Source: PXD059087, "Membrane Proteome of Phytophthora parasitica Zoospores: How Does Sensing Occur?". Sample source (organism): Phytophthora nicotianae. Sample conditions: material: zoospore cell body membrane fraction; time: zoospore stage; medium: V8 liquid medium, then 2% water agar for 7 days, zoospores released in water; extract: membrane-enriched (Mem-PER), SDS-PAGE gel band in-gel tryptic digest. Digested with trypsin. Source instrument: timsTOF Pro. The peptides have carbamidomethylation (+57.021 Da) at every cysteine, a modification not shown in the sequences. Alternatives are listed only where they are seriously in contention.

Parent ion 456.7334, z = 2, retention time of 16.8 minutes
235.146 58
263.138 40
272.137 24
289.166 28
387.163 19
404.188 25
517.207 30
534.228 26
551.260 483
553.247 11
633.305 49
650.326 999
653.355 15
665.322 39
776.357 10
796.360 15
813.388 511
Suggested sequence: VYVFDNR, firm, 99%
Mods: none
Calculated monoisotopic mass: 911.4501 Da
Matched intensity: 96%
Bonds covered: 5 of 6
Annotation:
ion	m/z
y2	289.17
y3	404.19
y4	551.26
y5	650.33
y6	813.39
b2	263.14
y2-NH3	272.14
y3-NH3	387.16
y4-NH3	534.23
y5-NH3	633.31
y6-NH3	796.36
a2	235.15